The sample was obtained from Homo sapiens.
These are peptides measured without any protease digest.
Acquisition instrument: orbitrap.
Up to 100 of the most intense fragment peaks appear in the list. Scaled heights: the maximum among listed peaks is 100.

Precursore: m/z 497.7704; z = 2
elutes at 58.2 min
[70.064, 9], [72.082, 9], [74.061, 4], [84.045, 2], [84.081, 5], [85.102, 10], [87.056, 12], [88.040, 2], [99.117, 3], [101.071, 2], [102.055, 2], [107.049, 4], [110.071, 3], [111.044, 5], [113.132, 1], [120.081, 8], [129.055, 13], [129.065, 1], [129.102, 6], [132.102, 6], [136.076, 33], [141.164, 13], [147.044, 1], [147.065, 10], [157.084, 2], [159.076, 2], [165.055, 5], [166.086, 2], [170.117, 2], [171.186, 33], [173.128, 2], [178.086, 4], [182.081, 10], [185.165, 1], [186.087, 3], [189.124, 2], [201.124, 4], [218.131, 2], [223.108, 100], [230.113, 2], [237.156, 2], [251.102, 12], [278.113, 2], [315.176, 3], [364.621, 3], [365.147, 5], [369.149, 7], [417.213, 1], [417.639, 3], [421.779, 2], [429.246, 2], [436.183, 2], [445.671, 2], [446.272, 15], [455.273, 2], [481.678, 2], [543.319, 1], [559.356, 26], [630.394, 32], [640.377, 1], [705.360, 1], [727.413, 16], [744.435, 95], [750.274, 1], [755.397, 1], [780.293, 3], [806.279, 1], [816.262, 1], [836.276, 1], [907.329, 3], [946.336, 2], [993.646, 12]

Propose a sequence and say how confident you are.
SYNAIRTGL (confidence 0.99)

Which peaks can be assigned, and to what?
223.11 a2 | 744.44 y7 | 136.08 imm(Y) | 630.39 y6 | 559.36 y5 | 727.41 y7-17 | 446.27 y4 | 87.06 imm(N) | 251.10 b2 | 132.10 y1 | 365.15 b3 | 74.06 imm(T) | 186.09 internal NA | 315.18 internal RTG | 278.11 internal YN | 429.25 y4-17 | 189.12 y2 | 436.18 b4 | 159.08 internal TG | 455.27 internal NAIR